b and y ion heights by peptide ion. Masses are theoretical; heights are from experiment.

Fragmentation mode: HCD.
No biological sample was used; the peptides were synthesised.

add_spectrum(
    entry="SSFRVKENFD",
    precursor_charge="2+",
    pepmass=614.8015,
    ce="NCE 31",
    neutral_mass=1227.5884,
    MZ=[134.045, 175.071, 281.113, 395.156, 417.727, 474.749, 478.241, 524.199, 527.769, 548.283, 571.285, 577.309, 652.294, 705.404, 834.447, 948.490, 1054.532],
    rel=[8, 33, 71, 8, 25, 62, 42, 8, 17, 100, 12, 54, 29, 67, 62, 54, 12],
    label=["y1", "b2", "y2", "y3", "b7²⁺", "b8²⁺", "b4", "y4", "y8²⁺", "b9²⁺", "y9²⁺", "b5", "y5", "b6", "b7", "b8", "y8"]
)

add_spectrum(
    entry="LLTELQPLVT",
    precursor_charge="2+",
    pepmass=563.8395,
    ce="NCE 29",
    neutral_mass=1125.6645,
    MZ=[120.066, 219.134, 227.175, 328.223, 429.271, 457.266, 570.350, 670.413, 698.408, 795.461, 908.545],
    rel=[100, 54, 45, 8, 69, 17, 14, 9, 59, 11, 9],
    label=["y1", "y2", "b2", "b3", "y4", "b4", "b5", "y6", "b6", "b7", "b8"]
)

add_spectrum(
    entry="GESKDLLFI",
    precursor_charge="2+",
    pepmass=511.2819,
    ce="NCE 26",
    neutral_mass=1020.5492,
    MZ=[132.102, 187.071, 279.170, 372.200, 402.198, 445.735, 517.225, 630.309, 743.393, 748.460, 835.492, 890.462],
    rel=[49, 9, 64, 3, 1, 2, 5, 17, 100, 1, 15, 52],
    label=["y1", "b2", "y2", "b7²⁺", "b4", "b8²⁺", "b5", "b6", "b7", "y6", "y7", "b8"]
)

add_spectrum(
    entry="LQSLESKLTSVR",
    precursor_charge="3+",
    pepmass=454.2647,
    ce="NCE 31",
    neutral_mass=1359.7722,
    MZ=[175.119, 242.150, 274.187, 329.182, 352.227, 361.219, 395.743, 442.266, 460.264, 462.267, 516.806, 544.303, 560.322, 575.351, 624.351, 703.446, 790.478, 919.521],
    rel=[32, 22, 6, 5, 3, 23, 18, 3, 16, 35, 10, 5, 100, 45, 17, 10, 30, 22],
    label=["y1", "b2", "y2", "b3", "y6²⁺", "y3", "y7²⁺", "b4", "y8²⁺", "y4", "y9²⁺", "b10²⁺", "y10²⁺", "y5", "y11²⁺", "y6", "y7", "y8"]
)

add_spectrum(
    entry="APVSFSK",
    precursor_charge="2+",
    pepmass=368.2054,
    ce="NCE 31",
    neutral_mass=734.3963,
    MZ=[147.113, 169.097, 234.145, 268.166, 284.160, 332.687, 381.213, 468.245, 567.314, 664.366],
    rel=[20, 26, 58, 1, 13, 78, 22, 100, 76, 19],
    label=["y1", "b2", "y2", "b3", "y5²⁺", "y6²⁺", "y3", "y4", "y5", "y6"]
)